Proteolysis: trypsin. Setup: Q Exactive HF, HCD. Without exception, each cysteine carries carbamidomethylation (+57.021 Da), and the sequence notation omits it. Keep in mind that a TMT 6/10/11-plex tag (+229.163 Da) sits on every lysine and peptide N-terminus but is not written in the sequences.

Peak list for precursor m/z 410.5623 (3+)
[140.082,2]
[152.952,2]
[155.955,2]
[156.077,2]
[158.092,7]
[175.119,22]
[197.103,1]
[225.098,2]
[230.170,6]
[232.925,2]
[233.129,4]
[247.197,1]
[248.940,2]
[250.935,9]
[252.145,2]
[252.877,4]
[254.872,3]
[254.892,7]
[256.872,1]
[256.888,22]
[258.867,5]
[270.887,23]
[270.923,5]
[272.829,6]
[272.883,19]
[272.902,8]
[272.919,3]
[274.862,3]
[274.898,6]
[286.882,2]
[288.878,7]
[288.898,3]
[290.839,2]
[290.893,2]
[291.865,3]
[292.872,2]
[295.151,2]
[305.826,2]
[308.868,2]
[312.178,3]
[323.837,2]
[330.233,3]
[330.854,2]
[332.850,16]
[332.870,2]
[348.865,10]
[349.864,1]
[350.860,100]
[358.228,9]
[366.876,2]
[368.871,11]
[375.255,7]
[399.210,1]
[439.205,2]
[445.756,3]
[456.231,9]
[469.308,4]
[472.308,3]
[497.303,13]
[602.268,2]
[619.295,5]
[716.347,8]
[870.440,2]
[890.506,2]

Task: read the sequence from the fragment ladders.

With m/z 410.5623 and charge 3+, the precursor has a neutral mass of 1228.665 Da.

y ions read from the C-terminal end; the starting point is water plus a proton (19.018):
y1 175.119: +156.101 = R
y2 312.178: +137.059 = H
y3 399.210: +87.032 = S
y4 456.231: +57.021 = G
y5 619.295: +163.064 = Y
y6 716.347: +97.052 = P
Between the last y ion and the whole peptide (MH+): 513.33 = tentatively Q + R, after taking off the terminal +229.16, order unknown

The steps fix <gap 513.33>PYGSHR, where a mass stands for residues that they leave open.

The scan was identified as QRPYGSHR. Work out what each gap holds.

[TMT6plex]-QR weighs 513.323, for the gap of 513.33.
The whole peptide comes to 1228.663 Da, against 1228.665 measured.

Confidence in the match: confident, 99%
Labelled peaks: y1-NH3 158.092, y1 175.119, cleaved tag 230.170, y2-NH3 295.151, y2 312.178, a1 330.233, b1 358.228, y3 399.210, y4-NH3 439.205, y4 456.231, b2-NH3 497.303, y5-NH3 602.268, y5 619.295, y6 716.347